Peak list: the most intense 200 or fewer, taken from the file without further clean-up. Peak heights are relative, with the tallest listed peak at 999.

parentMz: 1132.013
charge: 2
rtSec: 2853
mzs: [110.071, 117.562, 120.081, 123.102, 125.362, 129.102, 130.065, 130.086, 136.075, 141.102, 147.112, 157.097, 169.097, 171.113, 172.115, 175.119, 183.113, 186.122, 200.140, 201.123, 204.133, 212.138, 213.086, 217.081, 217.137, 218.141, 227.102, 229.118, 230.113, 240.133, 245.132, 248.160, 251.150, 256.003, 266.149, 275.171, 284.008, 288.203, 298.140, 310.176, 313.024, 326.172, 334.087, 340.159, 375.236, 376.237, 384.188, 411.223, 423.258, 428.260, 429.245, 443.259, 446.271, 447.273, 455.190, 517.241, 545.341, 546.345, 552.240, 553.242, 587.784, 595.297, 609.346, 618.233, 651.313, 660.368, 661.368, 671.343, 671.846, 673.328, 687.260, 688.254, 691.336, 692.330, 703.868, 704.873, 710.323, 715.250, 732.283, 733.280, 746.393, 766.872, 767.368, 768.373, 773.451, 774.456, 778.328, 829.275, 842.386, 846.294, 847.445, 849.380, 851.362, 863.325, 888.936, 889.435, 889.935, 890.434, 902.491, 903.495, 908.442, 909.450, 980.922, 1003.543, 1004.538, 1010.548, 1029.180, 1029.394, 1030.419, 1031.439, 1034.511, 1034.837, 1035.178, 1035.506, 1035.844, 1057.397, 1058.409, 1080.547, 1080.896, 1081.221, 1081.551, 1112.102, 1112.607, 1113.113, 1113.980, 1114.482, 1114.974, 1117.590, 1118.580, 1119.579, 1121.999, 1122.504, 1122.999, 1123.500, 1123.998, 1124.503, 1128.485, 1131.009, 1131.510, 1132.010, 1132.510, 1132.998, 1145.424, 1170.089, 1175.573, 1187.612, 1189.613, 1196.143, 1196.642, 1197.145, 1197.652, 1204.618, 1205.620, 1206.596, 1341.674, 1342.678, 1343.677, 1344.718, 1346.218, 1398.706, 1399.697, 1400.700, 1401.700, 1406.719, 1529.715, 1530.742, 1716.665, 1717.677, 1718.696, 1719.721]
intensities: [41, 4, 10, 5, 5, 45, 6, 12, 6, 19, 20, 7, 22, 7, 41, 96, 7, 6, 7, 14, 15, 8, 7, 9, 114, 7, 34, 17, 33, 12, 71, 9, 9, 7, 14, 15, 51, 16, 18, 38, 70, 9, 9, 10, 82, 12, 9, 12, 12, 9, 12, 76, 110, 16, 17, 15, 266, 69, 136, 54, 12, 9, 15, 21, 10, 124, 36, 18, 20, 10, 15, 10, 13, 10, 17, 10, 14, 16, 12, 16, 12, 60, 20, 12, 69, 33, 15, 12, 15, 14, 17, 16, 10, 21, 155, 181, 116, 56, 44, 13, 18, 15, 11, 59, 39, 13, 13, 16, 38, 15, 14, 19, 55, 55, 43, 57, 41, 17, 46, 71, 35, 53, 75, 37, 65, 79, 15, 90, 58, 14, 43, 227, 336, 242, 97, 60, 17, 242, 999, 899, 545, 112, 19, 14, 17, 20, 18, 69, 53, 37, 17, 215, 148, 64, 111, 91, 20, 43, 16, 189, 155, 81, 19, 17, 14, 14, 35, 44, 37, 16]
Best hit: SC(+57.02)IVC(+57.02)NMGHSNTEIDVASLR (0.98)
Mods: carbamidomethylation on C2 and carbamidomethylation on C5; Theoretical neutral mass: 2262.0191 Da; Cleavages seen: 13 of 19; Protein match: Adenosylhomocysteinase 3 (AHCYL2, Q96HN2); Location: 472-491; Measured neutral mass: 2262.011 Da
Peak identities:
H immonium: 110.071
y1: 175.119
y2: 288.203
y3: 375.236
y3 isotope: 376.237
y4-H2O: 428.260
y4-NH3: 429.245
y4: 446.271
y4 isotope: 447.273
y5: 545.341
y5 isotope: 546.345
y6: 660.368
y6 isotope: 661.368
y12 2+: 671.343
y12 2+ isotope: 671.846
y13-NH3 2+: 691.336
y7: 773.451
y7 isotope: 774.456
y8: 902.491
y8 isotope: 903.495
y9: 1003.543
y9 isotope: 1004.538
y10: 1117.590
y11: 1204.618
y11 isotope: 1205.620
y12: 1341.674
y12 isotope: 1342.678
y12 2nd isotope: 1343.677
y13: 1398.706

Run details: Source organism: Homo sapiens. Acquired with HCD fragmentation.